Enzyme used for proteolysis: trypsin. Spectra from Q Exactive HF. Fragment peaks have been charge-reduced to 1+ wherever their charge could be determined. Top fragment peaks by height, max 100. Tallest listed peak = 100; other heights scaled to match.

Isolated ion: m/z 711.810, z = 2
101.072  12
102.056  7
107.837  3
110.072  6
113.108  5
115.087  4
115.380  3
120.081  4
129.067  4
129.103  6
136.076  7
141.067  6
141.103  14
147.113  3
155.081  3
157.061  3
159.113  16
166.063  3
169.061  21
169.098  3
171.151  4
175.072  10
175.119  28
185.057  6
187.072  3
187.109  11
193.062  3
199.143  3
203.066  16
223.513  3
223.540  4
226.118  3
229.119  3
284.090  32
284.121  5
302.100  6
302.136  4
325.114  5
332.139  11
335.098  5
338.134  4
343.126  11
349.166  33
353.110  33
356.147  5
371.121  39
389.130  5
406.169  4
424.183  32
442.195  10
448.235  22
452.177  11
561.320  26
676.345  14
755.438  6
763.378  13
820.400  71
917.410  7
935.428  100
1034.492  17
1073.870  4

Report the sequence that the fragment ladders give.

Precursor (2+) at m/z 711.810: neutral mass 1421.605 Da.

y series, reading in from the C-terminus, initial value water plus a proton (19.018):
y1 175.119: +156.101 = R
y ion 349.166: +174.047 = a mass that would fit S + S
y ion 448.235: +99.069 = V
y ion 561.320: +113.085 = L/I
y ion 676.345: +115.025 = D
y ion 763.378: +87.033 = S
y ion 820.400: +57.022 = G
y ion 935.428: +115.028 = D
y ion 1034.492: +99.064 = V
The last y ion falls 388.12 short of MH+, which corresponds to a gap (residues unknown)

b series, N-terminal residue first, counted from a proton (1.007):
b ion 187.072: +186.065 = maybe W, or A + D, or E + G; order not shown
b ion 302.100: +115.028 = D
b ion 389.130: +87.030 = S

Partial sequence: [186.065 Da]DSVDGSDLV[174.047 Da]R. Read L as L or I.

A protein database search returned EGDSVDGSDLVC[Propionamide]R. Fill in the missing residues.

The gap of 186.065 is EG, calculated 186.064.
The gap of 174.047 is C[Propionamide], calculated 174.046.
Peptide mass: 1421.609 Da (calculated).

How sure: good, 90%
Peak labels:
102.056,a1
159.113,SV-CO internal
169.061,b2-H2O
169.098,SV-H2O internal
175.072,DS-CO internal
175.119,y1
185.057,DS-H2O internal
187.072,b2
187.109,SV internal
203.066,DS internal
229.119,DL internal
284.090,b3-H2O
302.100,b3
302.136,DSV internal
332.139,y2-NH3
349.166,y2
371.121,b4-H2O
389.130,b4
448.235,y3
561.320,y4
676.345,y5
763.378,y6
820.400,y7
917.410,y8-H2O
935.428,y8
1034.492,y9